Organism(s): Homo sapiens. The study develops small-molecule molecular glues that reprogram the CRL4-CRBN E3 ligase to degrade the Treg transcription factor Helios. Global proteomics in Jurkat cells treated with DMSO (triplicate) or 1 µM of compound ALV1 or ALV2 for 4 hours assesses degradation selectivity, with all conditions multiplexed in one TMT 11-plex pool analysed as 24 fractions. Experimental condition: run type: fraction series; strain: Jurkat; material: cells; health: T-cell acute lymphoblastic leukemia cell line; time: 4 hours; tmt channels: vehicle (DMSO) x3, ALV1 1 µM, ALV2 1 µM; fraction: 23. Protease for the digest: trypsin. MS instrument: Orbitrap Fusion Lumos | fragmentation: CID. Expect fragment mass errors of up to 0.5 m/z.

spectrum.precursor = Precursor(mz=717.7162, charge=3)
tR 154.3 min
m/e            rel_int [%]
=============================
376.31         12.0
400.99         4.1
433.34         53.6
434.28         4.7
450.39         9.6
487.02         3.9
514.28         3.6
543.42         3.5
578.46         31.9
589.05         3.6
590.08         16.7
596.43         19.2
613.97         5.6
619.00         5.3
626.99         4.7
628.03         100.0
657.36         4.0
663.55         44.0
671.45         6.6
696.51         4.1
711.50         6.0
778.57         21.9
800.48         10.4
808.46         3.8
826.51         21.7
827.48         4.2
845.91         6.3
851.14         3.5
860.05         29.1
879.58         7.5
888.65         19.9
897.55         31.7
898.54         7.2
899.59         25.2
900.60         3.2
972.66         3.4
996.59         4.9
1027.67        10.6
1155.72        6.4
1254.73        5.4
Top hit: [TMT6plex]-ELAQQ[Deamidated]VQQVADDYGK[TMT6plex], strong, 90%; else [TMT6plex]-ELAQ[Deamidated]QVQQVADDYGK[TMT6plex], very weak, 10%
The peaks do not settle the modification site.
Chemical formula: C88[13C]8H153N21[15N]2O32; Calculated mass: 2150.1261 Da; Precursor error: +0.3 ppm; Backbone bonds with an ion: 12 of 14; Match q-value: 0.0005
Ions assigned under the best match: y(1) at 376.31 | y(2) at 433.34 | y(2) M+1 at 434.28 | b(6)^2 at 450.39 | b(7)^2 at 514.28 | b(3) at 543.42 | b(8)^2 or y(3)-H2O at 578.46 | y(3) at 596.43 | y(9)^2 at 626.99 | b(9)^2 at 628.03 | b(10)^2 at 663.55 | b(4) at 671.45 | y(4) at 711.50 | b(12)^2 at 778.57 | b(5) at 800.48 | y(5)-H2O at 808.46 | y(5) at 826.51 | y(5) M+1 at 827.48 | b(13)-H2O^2 at 851.14 | b(13)^2 at 860.05 | b(14)^2 at 888.65 | y(6) at 897.55 | y(6) M+1 at 898.54 | b(6) at 899.59 | b(6) M+1 at 900.60 | y(7) at 996.59 | b(7) at 1027.67 | b(8) at 1155.72 | b(9) at 1254.73